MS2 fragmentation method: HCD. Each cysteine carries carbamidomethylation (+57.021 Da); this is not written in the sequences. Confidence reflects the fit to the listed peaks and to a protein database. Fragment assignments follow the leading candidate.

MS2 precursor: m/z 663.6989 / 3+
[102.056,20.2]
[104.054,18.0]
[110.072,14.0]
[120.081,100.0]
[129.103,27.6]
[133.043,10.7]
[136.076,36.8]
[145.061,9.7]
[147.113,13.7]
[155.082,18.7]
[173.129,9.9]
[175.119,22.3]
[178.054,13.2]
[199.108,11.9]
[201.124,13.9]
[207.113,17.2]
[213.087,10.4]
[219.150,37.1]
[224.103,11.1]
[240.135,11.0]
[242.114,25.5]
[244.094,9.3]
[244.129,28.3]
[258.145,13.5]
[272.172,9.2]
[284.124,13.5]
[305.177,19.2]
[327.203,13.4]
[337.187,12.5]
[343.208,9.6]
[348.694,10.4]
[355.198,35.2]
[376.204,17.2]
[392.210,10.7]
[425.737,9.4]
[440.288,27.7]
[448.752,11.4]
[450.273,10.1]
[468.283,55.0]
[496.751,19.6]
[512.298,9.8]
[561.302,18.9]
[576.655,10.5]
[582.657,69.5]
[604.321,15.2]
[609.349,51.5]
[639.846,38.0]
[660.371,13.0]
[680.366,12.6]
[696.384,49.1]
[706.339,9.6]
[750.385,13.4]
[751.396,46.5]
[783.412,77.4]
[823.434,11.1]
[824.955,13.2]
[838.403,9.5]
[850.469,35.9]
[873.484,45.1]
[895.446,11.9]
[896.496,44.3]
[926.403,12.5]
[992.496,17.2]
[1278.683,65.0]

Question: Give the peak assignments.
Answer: 175.119 y1 +R, 512.298 y4 +LSH, 609.349 y5 +P, 305.177 y5^2, 696.384 y6 +S, 348.694 y6^2, 783.412 y7 +S, 392.210 y7^2, 896.496 y8 +L, 448.752 y8^2, 1278.683 y12, 639.846 y12^2, 824.955 y16^2, 873.484 y17^2 +P, 582.657 y17^3, 145.061 b2 +SG, 244.129 b3 +V, 224.103 int. PGS-H2O, 240.135 int. GSL-H2O, 242.114 int. PGS, 258.145 int. GSL, 284.124 int. PDA, 355.198 int. PGSL, 468.283 int. PGSLL, 110.072 immonium H

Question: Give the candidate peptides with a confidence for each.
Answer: SGVPGSLLPDAVLSSPLSHR
Probability correct: 99%
Lower-ranked matches: none